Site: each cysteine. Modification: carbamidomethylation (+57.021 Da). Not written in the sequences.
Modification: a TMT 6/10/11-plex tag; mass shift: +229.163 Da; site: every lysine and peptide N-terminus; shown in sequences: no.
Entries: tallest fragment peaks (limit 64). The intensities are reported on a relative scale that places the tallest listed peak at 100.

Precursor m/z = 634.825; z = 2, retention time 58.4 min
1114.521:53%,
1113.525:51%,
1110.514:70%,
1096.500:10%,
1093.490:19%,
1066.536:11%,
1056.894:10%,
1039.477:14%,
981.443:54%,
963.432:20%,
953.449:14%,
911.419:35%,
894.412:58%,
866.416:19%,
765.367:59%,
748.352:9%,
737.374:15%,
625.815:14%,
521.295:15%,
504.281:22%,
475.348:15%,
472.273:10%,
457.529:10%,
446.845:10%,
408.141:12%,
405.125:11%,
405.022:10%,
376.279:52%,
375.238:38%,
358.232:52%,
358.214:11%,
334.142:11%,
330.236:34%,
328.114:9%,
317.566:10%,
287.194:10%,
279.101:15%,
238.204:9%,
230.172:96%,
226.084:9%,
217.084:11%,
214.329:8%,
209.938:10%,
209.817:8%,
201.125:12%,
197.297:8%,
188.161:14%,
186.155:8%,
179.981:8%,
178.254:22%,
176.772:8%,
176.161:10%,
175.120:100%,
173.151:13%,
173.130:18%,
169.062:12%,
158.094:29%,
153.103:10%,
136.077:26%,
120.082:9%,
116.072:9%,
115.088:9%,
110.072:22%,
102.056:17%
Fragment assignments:
y1+ +R	175.120
y3+ +SL	375.238
y4+ +E	504.281
y6+ +DE	748.352
y7+ +Y	911.419
b1+ +Q	358.232
b2+ +Y	521.295
b4+ +DE	765.367
b5+ +E	894.412
b6+ +S	981.443
y1-NH3+	158.094
y3-NH3+	358.214
b6-H2O+	963.432
a1+	330.236
a4+	737.374
a5+	866.416
a6+	953.449
precursor-H2O++	625.815
internal-SL-CO	173.130
internal-SL	201.125
internal-ES	217.084
internal-YD	279.101
internal-YDE	408.141
immonium E	102.056
immonium Y	136.077
tag ion	230.172
Proposed sequence: QYDEESLR
Match probability: 99%
Alternative assignments: none close
Elemental formula: C51[13C]4H86N13[15N]O20
Calculated monoisotopic mass: 1267.6247 Da
Matched intensity: 57%
Protein match: Transcriptional regulator, MerR family (Dhaf_2824, B8FXC9)
Species: Desulfitobacterium hafniense
Measured neutral mass: 1267.635 Da
Order taken from the database: D3-E4

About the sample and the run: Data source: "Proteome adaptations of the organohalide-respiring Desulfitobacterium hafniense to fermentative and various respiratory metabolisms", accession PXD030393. This one is from Desulfitobacterium hafniense DCB-2. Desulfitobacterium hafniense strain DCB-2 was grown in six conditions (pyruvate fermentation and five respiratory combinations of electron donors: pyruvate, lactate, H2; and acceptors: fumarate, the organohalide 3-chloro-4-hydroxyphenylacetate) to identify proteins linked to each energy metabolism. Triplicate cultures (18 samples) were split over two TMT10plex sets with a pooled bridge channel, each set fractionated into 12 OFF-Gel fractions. Recorded for this sample: strain: DCB-2; material: cells; extract: OFF-Gel peptide fraction; fraction: 01. The proteins underwent trypsin digestion. The spectra come from Orbitrap Fusion Lumos, and fragmentation was by HCD.